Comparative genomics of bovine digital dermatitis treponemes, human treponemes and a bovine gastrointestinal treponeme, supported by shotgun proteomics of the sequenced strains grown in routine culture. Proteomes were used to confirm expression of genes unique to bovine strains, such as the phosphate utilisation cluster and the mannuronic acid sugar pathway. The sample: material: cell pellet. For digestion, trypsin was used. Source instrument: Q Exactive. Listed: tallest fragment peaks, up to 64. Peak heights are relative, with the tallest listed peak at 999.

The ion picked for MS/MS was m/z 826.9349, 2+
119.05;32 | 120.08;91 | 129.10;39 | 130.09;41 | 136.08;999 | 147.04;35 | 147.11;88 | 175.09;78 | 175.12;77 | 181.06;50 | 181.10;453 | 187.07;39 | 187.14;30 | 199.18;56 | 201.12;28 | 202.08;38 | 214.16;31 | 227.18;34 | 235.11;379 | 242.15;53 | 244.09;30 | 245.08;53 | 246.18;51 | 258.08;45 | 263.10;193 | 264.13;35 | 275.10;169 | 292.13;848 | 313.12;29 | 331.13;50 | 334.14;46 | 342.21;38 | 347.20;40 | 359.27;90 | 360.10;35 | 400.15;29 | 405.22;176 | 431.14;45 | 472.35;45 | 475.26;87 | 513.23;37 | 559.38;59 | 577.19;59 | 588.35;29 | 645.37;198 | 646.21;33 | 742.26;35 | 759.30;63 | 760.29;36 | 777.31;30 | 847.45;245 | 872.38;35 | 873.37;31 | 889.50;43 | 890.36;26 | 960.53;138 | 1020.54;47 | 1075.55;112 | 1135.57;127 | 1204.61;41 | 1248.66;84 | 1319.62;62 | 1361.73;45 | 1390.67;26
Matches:
1. YQLIDMSNESILVK, probability 99%
Elemental formula: C73H121N17O24S
Theoretical neutral mass: 1651.8491 Da
Mass error: +3.7 ppm
Bonds covered: 10 of 13
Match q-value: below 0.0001
Protein match: Acetate kinase (ackA, A0A0B7H073)
Residues: 15-28
Order taken from the database: Y1-Q2, S7-E9
What each peak is:
y1 +K	147.11
y2 +V	246.18
y3 +L	359.27
y4 +I	472.35
y5 +S	559.38
y8 +SNE	889.50
y9 +M	1020.54
y10 +D	1135.57
y11 +I	1248.66
y12 +L	1361.73
b2 +YQ	292.13
b3 +L	405.22
y1-H2O	129.10
y1-NH3	130.09
b2-NH3	275.10
b12-NH3	1390.67
a2	264.13
int(LI-CO)	199.18
int(SI)	201.12
int(SN)	202.08
int(QL-CO)	214.16
int(LI)	227.18
int(QL)	242.15
int(NE)	244.09
int(SNE-H2O)	313.12
int(SNE)	331.13
int(LID)	342.21
imm(Y)	136.08